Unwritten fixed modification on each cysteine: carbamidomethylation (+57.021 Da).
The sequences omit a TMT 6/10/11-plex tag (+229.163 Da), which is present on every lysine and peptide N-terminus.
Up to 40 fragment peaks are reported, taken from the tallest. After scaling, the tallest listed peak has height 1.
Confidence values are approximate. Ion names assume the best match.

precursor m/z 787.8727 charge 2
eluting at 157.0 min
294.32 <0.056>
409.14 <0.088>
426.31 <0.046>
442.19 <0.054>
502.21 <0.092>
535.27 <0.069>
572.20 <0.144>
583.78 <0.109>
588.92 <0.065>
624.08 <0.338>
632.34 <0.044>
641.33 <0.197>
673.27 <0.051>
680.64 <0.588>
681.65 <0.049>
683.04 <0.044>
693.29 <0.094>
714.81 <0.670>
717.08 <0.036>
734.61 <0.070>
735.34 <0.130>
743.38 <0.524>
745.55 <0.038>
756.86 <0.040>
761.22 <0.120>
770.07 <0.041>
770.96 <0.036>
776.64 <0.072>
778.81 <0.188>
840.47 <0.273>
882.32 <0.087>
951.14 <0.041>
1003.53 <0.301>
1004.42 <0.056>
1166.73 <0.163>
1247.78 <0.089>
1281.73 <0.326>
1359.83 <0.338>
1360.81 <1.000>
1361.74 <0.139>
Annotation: 294.32 -> y3; 409.14 -> y4; 572.20 -> y5; 735.34 -> y6; 882.32 -> y7; 535.27 -> b3; 693.29 -> b5; 840.47 -> b6; 1003.53 -> b7; 1166.73 -> b8; 1281.73 -> b9; 778.81 -> precursor-H2O^2; 1004.42 -> b7+i
Ranking: {"TGFSAFYYDFGA": "confident, 99%"}
Mods: only the fixed ones
Chemical formula: C74[13C]4H100N13[15N]O21
Calculated mass: 1573.7292 Da
Precursor error: +1.0 ppm
Matched intensity: 29%
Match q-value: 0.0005
Order not shown by the fragments: T1-F3, S4-A5, F10-A12

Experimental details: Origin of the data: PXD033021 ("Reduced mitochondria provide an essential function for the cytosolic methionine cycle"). The sample comes from Paratrimastix pyriformis. The sample: material: cells; tmt channels: differential centrifugation subcellular fractions (LOPIT). Protein cleavage by trypsin. Peptides were fragmented with CID and the spectra were recorded on Orbitrap Fusion. Expect fragment mass errors of up to 0.5 m/z.